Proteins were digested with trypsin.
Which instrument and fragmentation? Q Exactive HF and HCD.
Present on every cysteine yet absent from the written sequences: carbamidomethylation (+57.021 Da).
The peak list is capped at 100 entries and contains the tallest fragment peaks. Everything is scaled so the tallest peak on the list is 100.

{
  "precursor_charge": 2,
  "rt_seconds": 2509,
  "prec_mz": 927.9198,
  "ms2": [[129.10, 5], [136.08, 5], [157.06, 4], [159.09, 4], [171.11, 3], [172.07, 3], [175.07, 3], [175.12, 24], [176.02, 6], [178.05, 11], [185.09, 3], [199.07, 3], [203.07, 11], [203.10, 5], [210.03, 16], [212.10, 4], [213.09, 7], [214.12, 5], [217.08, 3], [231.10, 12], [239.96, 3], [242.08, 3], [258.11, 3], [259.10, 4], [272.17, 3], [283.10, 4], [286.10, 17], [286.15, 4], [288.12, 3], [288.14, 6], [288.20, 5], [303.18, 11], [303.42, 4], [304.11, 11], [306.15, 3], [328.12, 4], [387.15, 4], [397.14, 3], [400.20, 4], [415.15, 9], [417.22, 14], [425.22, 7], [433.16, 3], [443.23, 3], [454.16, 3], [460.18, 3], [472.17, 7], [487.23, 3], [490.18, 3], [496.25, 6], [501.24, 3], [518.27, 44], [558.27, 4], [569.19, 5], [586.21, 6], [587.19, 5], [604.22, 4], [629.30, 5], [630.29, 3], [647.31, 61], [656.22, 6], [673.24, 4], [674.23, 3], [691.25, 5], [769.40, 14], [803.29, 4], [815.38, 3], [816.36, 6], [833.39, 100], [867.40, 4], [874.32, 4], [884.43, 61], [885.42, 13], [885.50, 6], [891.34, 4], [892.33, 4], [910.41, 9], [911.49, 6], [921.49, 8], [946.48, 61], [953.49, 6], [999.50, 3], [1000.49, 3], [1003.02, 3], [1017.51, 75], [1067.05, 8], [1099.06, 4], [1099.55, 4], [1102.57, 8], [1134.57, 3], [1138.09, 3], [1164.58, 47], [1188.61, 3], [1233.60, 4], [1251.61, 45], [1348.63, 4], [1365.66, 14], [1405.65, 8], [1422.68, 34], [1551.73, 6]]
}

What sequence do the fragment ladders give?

The precursor's neutral mass is 1853.825 Da, given m/z 927.9198 and charge 2+.

Reading the y ions from the C-terminus, with water plus a proton (19.018) as the start:
y1 175.12: +156.10 = R
y2 303.18: +128.06 = Q
y3 417.22: +114.04 = N
y4 518.27: +101.05 = T
y5 647.31: +129.04 = E
y6 833.39: +186.08 = W
y7 946.48: +113.09 = L/I
y8 1017.51: +71.03 = A
y9 1164.58: +147.07 = F
y10 1251.61: +87.03 = S
y11 1365.66: +114.05 = N
y12 1422.68: +57.02 = G
y13 1551.73: +129.05 = E
Delta mass, final y ion to intact peptide (MH+): 303.10 = unidentified residues

b series read N-terminus first; origin at a proton (1.007):
b2 203.07: +202.06 = a gap that could be A + M, or D + S
b3 304.11: +101.04 = T
b4 433.16: +129.05 = E
b5 490.18: +57.02 = G
b6 604.22: +114.04 = N
b7 691.25: +87.03 = S

Result: <gap 202.06>TEGNSFALWETNQR, incomplete where a mass is shown. L = Leu or Ile.

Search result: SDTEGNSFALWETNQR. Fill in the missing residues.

202.06: SD, 202.059 by calculation
The whole peptide comes to 1853.818 Da, against 1853.825 measured.

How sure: high, 99%
Ions assigned: {"833.39": "y6", "1017.51": "y8", "946.48": "y7", "647.31": "y5", "1164.58": "y9", "1251.61": "y10", "518.27": "y4", "1422.68": "y12", "175.12": "y1", "286.10": "b3-H2O", "417.22": "y3", "1365.66": "y11", "231.10": "internal TE", "303.18": "y2", "304.11": "b3", "203.07": "b2", "415.15": "b4-H2O", "1405.65": "y12-NH3", "472.17": "b5-H2O", "213.09": "internal TE-H2O", "816.36": "y6-NH3", "1551.73": "y13", "586.21": "b6-H2O", "288.14": "internal SFA-H2O", "629.30": "y5-H2O", "587.19": "b6-NH3", "691.25": "b7", "203.10": "internal TE-CO", "1233.60": "y10-H2O", "159.09": "imm. W", "1348.63": "y11-NH3", "604.22": "b6", "673.24": "b7-H2O", "259.10": "internal GNS", "891.34": "b9-H2O", "286.15": "y2-NH3", "400.20": "y3-NH3", "892.33": "b9-NH3", "674.23": "b7-NH3", "217.08": "internal DT", "199.07": "internal DT-H2O", "501.24": "y4-NH3", "288.12": "internal TEG", "1000.49": "y8-NH3", "433.16": "b4", "490.18": "b5", "999.50": "y8-H2O", "172.07": "internal GN", "306.15": "internal SFA", "175.07": "a2", "630.29": "y5-NH3", "815.38": "y6-H2O"}